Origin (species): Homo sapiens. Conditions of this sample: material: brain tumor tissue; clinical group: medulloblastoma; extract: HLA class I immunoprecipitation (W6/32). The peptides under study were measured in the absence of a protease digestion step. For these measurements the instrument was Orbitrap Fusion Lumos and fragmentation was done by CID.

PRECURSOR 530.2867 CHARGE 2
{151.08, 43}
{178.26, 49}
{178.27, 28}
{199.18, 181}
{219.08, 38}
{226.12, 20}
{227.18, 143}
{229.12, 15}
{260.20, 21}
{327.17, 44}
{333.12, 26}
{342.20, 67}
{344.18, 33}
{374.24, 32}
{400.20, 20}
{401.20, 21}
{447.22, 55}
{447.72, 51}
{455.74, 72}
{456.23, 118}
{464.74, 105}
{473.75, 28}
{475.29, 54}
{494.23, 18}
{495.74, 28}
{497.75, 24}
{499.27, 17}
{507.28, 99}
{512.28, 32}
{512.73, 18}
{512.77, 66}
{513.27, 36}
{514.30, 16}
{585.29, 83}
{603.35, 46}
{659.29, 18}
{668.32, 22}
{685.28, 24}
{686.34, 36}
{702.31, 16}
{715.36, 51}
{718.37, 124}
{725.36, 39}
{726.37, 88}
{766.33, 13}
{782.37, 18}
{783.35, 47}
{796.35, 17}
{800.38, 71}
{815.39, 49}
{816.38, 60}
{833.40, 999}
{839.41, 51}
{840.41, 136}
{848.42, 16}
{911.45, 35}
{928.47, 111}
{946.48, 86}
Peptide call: ILDDQTNKL
Probability: 99%
Other contenders: none in contention
Protein match: Disabled homolog 2 (DAB2, P98082) | Location: 198-206 | Protein's organism: Homo sapiens
Peak identities: y7 at 833.40 | a2 at 199.18 | b2 at 227.18 | y6 at 718.37 | b8-NH3²⁺ at 456.23 | b8 at 928.47 | b8²⁺ at 464.74 | y8 at 946.48 | b5 at 585.29 | b8-H2O²⁺ at 455.74 | b7 at 800.38 | b3 at 342.20 | y7-NH3 at 816.38 | y4 at 475.29 | y7-H2O at 815.39 | b7-NH3 at 783.35 | y5 at 603.35 | b6 at 686.34 | b8-NH3 at 911.45 | y3 at 374.24 | y8²⁺ at 473.75 | b6-H2O at 668.32 | y2 at 260.20 | b7-H2O at 782.37 | int LD at 229.12
Probably mixed in: AM[+15.9949]NPVEHPF/2 at m/z 529.24, with b2 at 219.08 | b3 at 333.12 | y3 at 400.20 | y6 at 725.36 | y7 at 839.41